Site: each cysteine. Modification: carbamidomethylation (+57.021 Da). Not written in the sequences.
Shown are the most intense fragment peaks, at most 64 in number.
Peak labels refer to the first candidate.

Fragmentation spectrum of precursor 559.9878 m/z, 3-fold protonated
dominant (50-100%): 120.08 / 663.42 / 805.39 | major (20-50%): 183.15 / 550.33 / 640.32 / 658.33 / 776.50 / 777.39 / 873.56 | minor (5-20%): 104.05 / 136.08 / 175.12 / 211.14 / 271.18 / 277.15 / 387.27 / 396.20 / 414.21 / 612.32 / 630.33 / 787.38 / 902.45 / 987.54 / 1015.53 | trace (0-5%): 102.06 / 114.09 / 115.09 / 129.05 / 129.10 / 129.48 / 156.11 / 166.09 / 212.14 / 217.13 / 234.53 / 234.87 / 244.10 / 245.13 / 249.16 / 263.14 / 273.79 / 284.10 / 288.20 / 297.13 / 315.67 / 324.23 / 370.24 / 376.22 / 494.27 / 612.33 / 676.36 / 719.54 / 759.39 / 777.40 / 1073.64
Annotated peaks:
102.06,a1
120.08,Imm-F
136.08,Imm-Y
175.12,y1
183.15,internal-PI-28
211.14,internal-PI
217.13,internal-PF-28
245.13,internal-PF
249.16,internal-LY-28
263.14,internal-YV
271.18,y2-17
277.15,internal-LY
288.20,y2
324.23,internal-PIL
370.24,y3-17
376.22,internal-LYV
387.27,y3
396.20,b3-18
414.21,b3
550.33,y4
630.33,a5
640.32,b5-18
658.33,b5
663.42,y5
776.50,y6
777.40,a6
787.38,b6-18
805.39,b6
873.56,y7
902.45,b7
987.54,a8
1015.53,b8
Rank 1: EQRPFFPILYVIR, 99%
Intensity explained: 88% | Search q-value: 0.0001 | Protein: Protein transport protein Sec24A (SEC24A, O95486) | Species: Homo sapiens

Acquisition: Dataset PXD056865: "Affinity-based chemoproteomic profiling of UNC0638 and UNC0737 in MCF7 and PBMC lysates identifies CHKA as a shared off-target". The sample was taken from Homo sapiens. Sample details: strain: peripheral blood mononuclear cells; material: whole cell lysate; extract: affinity pull-down on immobilised UNC0965 (biotinylated UNC0638). The peptides result from digestion with trypsin. Instrument for these spectra: Q Exactive. Peaks come from MaxQuant's processed lists, in which most multiply charged fragments are given as 1+.